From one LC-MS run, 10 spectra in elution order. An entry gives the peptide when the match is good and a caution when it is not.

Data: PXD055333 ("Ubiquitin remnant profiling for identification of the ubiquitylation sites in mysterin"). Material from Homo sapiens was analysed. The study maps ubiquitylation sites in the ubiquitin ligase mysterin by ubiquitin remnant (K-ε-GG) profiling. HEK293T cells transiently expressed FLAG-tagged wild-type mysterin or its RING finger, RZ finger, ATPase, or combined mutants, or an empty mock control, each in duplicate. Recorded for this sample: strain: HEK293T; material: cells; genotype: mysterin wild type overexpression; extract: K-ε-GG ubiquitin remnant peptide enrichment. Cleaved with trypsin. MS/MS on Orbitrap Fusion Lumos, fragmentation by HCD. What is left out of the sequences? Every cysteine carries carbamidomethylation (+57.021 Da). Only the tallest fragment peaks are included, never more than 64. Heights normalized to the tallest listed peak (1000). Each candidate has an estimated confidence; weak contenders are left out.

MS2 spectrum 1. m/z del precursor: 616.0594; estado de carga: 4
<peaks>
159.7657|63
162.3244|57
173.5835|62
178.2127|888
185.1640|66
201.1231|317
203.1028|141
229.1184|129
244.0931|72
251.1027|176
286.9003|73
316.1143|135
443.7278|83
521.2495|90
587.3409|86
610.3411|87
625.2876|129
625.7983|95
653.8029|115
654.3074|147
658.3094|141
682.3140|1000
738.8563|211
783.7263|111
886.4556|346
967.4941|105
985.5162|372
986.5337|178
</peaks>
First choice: LGTEKEVEVIGGADK(gg)YHSVCR - fairly high
Modified residues: a diglycine remnant of ubiquitin on K15; Precursor error: +0.7 ppm; Bond coverage: 7 of 20; Order not shown by the fragments: L1-E8, A13-Y16, S18-R21
Peak assignments: int(EV-CO) (201.1231), int(EV) (229.1184), int(GAD) (244.0931), b_8++ (443.7278), y_4 (521.2495), y_9++ (625.2876), y_10++ (653.8029), y_10++ isotope (654.3074), y_5 (658.3094), y_11++ (682.3140), y_12++ (738.8563), b_8 (886.4556), b_9 (985.5162)

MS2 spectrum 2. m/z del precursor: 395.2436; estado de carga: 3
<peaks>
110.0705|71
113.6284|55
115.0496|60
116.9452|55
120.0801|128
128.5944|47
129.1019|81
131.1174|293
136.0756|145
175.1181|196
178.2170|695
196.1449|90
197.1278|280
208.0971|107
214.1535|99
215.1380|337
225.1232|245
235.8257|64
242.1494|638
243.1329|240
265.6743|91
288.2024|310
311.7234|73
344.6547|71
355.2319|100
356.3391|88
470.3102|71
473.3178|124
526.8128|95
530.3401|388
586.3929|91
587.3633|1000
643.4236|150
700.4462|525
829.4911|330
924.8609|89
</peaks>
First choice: LQIEIGK(gg)LR - high
Modified residues: a diglycine remnant of ubiquitin on K7; Precursor error: +0.4 ppm; Bond coverage: 7 of 8; Order not shown by the fragments: L1-Q2
Peak assignments: y_1 (175.1181), a_2 (214.1535), int(IE-CO) (215.1380), b_2-NH3 (225.1232), b_2 (242.1494), int(IE) (243.1329), y_3++ (265.6743), y_2 (288.2024), b_3 (355.2319), y_8-H2O++ (526.8128), y_3 (530.3401), y_4 (587.3633), y_5 (700.4462), y_6 (829.4911)

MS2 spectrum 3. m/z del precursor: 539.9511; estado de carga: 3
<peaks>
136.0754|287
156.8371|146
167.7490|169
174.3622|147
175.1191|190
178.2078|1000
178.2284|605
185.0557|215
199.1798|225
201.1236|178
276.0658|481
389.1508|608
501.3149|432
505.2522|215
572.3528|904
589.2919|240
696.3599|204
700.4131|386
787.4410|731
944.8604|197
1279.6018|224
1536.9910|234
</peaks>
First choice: CDLLSK(gg)SQALNVR - high
Modified residues: a diglycine remnant of ubiquitin on K6; Precursor error: +0.6 ppm; Bond coverage: 7 of 12; Order not shown by the fragments: C1-D2, L4-K6, L10-V12
Peak assignments: y_1 (175.1191), int(LS) (201.1236), b_2 (276.0658), b_3 (389.1508), y_4 (501.3149), y_5 (572.3528), y_6 (700.4131), y_7 (787.4410)

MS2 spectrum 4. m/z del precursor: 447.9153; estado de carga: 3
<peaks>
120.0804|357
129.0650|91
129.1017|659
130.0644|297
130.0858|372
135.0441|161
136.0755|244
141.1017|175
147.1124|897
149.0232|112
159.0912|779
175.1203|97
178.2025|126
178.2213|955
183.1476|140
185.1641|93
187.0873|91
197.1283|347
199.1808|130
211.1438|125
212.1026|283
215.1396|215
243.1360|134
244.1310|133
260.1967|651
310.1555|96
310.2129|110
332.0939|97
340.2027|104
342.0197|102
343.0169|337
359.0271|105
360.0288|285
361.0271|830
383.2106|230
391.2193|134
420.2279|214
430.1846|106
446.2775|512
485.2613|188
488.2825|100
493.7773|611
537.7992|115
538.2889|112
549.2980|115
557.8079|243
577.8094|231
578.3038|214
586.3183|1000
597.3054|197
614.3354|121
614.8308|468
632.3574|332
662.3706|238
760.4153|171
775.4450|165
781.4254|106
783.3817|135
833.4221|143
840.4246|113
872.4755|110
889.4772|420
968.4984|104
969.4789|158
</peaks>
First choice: IPK(gg)EQWWLK - high
Modified residues: a diglycine remnant of ubiquitin on K3; Precursor error: -0.0 ppm; Bond coverage: 7 of 8; Order not shown by the fragments: K3-E4
Peak assignments: y_1-H2O (129.1017), y_1-NH3 (130.0858), y_1 (147.1124), imm W (159.0912), a_2 (183.1476), b_2 (211.1438), y_2 (260.1967), y_3 (446.2775), y_8++ (614.8308), y_4 (632.3574), y_5 (760.4153), int(PK(gg)EQW) (783.3817)

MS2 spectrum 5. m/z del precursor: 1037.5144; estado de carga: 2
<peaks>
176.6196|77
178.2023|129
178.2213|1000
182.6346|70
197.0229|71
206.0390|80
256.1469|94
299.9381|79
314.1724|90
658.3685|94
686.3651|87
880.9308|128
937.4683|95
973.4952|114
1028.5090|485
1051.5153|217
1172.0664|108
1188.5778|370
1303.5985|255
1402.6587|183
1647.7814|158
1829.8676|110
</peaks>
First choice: EALLSSAVDHGSDEVK(gg)FR - fairly high
Modified residues: a diglycine remnant of ubiquitin on K16; Precursor error: +0.7 ppm; Bond coverage: 7 of 17; Order not shown by the fragments: E1-A2, S5-A7, G11-R18
Peak assignments: b_3 (314.1724), y_15++ (880.9308), y_16++ (937.4683), precursor-H2O++ (1028.5090), y_8 (1051.5153), y_9 (1188.5778), y_10 (1303.5985), y_11 (1402.6587), y_14 (1647.7814)

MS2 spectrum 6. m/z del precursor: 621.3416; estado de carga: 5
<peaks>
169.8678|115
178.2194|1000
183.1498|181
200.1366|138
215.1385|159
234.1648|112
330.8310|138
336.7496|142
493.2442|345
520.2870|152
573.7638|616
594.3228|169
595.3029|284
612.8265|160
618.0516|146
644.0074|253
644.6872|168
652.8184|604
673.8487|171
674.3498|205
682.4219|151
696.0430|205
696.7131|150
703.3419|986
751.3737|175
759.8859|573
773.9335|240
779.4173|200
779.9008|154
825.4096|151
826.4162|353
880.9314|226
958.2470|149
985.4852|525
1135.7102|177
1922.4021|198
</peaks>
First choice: KPFPLVK(gg)PLPGEEPLFTIPHTQEAFR - very low; or K(gg)PFPLVKPLPGEEPLFTIPHTQEAFR - very low
The site of the modification is ambiguous.
Peak assignments, taking the likeliest candidate: y_8++ (493.2442), y_11++ (673.8487), y_11++ isotope (674.3498), b_6 (682.4219), y_6 (751.3737), b_13++ (773.9335), y_8 (985.4852)

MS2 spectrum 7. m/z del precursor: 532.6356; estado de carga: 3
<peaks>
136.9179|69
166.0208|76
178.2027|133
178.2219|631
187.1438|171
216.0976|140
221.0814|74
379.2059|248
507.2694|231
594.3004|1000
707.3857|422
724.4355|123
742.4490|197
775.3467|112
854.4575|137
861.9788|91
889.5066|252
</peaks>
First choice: K(gg)VLLSSFLSQFGR - fairly high
Modified residues: a diglycine remnant of ubiquitin on K1; Precursor error: +1.2 ppm; Bond coverage: 5 of 12; Order not shown by the fragments: K1-S6, F11-R13
Peak assignments: int(SQ) (216.0976), y_3 (379.2059), y_4 (507.2694), y_5 (594.3004), y_6 (707.3857), b_6-H2O (724.4355), b_6 (742.4490), y_7 (854.4575)

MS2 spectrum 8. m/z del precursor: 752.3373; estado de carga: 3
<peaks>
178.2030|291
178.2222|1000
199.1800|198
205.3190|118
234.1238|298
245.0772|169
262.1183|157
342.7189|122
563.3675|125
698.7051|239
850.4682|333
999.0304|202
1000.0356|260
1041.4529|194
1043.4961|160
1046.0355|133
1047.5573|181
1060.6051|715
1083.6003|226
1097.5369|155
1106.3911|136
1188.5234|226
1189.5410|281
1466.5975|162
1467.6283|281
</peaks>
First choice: NFDEALVDYFCDEFK(gg)TK - medium; or NFDEALVDYFCDEFKTK(gg) - very low
The site of the modification is ambiguous.
Peak assignments, taking the likeliest candidate: a_2 (234.1238), b_2 (262.1183), y_7 (1041.4529), y_8 (1188.5234), y_10 (1466.5975)

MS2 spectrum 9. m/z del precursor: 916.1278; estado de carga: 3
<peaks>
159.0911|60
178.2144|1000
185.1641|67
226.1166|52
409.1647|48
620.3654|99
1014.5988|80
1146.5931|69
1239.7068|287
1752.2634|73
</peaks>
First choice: VLGWGGSYDDDTQLPQILEK(gg)LER - low
Peak assignments: imm W (159.0911), a_2 (185.1641), y_9++ (620.3654), y_7 (1014.5988), y_9 (1239.7068)

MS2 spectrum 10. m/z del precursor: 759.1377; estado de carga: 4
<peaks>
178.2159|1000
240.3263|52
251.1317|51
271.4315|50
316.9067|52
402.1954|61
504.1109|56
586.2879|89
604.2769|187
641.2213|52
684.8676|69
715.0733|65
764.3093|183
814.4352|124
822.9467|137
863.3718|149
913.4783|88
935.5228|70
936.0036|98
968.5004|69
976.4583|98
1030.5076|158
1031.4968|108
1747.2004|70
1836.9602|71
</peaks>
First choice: RNDSIIVDIFHGLFK(gg)STLVCPECAK - fairly high
Modified residues: a diglycine remnant of ubiquitin on K15; Precursor error: +0.2 ppm; Bond coverage: 7 of 24; Order not shown by the fragments: R1-I5, I6-D8, I9-F14, K15-T17, P21-K25
Peak assignments: b_5 (586.2879), y_5 (604.2769), y_6 (764.3093), b_14++ (814.4352), y_7 (863.3718), b_8 (913.4783), y_8 (976.4583)